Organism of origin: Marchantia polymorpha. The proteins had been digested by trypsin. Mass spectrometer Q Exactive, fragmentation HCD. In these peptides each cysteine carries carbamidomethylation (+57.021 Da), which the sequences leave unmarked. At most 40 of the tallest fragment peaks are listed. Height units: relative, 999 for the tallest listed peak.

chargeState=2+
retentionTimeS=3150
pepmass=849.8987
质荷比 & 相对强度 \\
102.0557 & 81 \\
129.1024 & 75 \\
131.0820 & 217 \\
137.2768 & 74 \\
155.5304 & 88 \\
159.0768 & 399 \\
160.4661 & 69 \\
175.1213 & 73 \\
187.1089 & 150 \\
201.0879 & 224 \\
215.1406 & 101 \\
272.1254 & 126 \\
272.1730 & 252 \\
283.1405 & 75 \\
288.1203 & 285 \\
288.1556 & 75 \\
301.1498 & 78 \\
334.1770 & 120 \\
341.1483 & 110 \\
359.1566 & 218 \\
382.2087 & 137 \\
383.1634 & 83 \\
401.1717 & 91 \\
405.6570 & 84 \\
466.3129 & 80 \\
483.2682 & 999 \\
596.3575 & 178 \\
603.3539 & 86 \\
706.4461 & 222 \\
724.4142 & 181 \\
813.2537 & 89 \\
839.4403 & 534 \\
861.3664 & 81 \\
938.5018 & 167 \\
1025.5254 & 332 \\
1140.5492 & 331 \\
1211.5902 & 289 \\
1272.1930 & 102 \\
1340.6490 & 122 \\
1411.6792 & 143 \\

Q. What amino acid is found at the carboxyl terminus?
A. Arginine, symbol R.

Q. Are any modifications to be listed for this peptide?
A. None.

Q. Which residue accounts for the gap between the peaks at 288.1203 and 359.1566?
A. They sit 71.0363 apart, and that matches alanine (A) (residue mass 71.0371).

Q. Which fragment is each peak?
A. y(4) = 483.2682, y(7) = 839.4403, b(2) = 159.0768, y(9) = 1025.5254, y(10) = 1140.5492, y(11) = 1211.5902, b(3) = 288.1203, y(2) = 272.1730, internal AE = 201.0879, b(4) = 359.1566, a(2) = 131.0820, y(6) = 724.4142, y(5) = 596.3575, y(8) = 938.5018, internal SV = 187.1089, y(13) = 1411.6792, internal AEA = 272.1254, y(12) = 1340.6490, b(4)-H2O = 341.1483, immonium E = 102.0557, y(1) = 175.1213

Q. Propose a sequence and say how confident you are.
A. SAEAEADSVDQLPNPR, probability 99%

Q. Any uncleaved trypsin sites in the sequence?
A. Missed cleavages: none.